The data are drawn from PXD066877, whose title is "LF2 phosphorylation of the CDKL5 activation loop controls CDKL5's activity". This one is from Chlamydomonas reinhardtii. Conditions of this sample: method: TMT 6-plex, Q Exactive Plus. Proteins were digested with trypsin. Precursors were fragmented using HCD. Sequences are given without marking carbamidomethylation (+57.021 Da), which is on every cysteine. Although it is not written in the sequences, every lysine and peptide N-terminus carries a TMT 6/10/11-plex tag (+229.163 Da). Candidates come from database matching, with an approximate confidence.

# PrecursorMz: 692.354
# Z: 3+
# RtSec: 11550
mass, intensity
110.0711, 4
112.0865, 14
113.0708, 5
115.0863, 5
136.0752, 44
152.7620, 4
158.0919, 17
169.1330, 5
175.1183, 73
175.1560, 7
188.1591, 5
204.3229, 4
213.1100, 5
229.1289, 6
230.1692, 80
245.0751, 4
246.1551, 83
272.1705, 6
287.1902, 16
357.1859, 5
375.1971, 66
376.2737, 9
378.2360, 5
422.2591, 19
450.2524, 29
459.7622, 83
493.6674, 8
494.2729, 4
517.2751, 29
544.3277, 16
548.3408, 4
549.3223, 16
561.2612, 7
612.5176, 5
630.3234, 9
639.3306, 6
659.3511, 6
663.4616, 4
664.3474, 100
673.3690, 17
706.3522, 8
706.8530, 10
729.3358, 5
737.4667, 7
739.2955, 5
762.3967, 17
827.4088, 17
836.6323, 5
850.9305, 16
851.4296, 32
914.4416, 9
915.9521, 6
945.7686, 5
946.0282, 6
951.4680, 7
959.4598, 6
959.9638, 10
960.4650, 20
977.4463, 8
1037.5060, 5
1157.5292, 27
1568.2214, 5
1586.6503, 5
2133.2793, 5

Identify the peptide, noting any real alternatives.
GYVDYSQDKADEAR
Assignment confidence: 0.99

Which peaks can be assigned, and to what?
664.3474 b4, 459.7622 y6^2, 246.1551 y2, 230.1692 tag ion, 175.1183 y1, 375.1971 y3, 136.0752 immonium Y, 517.2751 y7^2, 450.2524 b2, 1157.5292 b8, 422.2591 a2, 673.3690 int KADE, 827.4088 b5, 158.0919 y1-NH3, 544.3277 int DKA, 287.1902 b1, 549.3223 b3, 850.9305 b11^2, 112.0865 immonium R-NH3, 706.8530 y10^2 M+1, 914.4416 b6, 706.3522 y10^2, 561.2612 y5, 229.1289 y2-NH3, 659.3511 int DKAD, 357.1859 y3-H2O, 245.0751 int DE

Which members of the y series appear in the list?
y1, y2, y3, y5, y6, y7 and y10.

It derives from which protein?
EF-hand domain-containing protein (CHLRE_10g466650v5, A8I1S7), residues 258 to 271.

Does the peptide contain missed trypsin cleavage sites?
It contains 1, located after K9.